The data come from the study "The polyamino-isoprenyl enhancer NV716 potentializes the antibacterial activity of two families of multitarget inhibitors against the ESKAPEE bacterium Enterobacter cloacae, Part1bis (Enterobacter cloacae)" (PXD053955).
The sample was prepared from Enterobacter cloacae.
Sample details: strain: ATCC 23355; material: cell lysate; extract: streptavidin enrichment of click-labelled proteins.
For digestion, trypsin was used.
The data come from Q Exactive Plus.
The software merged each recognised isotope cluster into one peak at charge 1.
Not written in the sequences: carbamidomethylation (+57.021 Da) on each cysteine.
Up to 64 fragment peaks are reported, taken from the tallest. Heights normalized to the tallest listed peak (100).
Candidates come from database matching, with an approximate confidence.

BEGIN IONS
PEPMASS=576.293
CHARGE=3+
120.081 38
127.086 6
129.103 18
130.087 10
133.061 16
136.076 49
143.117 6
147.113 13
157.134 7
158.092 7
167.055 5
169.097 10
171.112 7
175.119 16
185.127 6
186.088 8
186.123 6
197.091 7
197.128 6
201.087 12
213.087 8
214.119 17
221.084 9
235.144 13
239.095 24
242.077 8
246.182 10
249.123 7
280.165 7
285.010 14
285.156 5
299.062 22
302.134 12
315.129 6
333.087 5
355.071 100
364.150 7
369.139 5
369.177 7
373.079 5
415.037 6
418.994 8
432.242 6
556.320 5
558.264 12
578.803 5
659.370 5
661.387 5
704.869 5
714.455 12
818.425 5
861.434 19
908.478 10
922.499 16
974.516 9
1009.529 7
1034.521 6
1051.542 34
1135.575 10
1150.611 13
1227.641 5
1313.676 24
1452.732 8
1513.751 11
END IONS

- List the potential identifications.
  VNAEYVENFTKGEVK [0.99]

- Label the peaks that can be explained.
  120.081 imm. F, 129.103 y1-18, 130.087 y1-17, 136.076 imm. Y, 147.113 y1, 186.123 a2, 197.091 b2-17, 214.119 b2, 246.182 y2, 285.156 b3, 315.129 int NAE, 364.150 int AEY, 432.242 y4, 661.387 y6, 922.499 y8, 1034.521 y9-17, 1051.542 y9, 1150.611 y10, 1313.676 y11, 1513.751 y13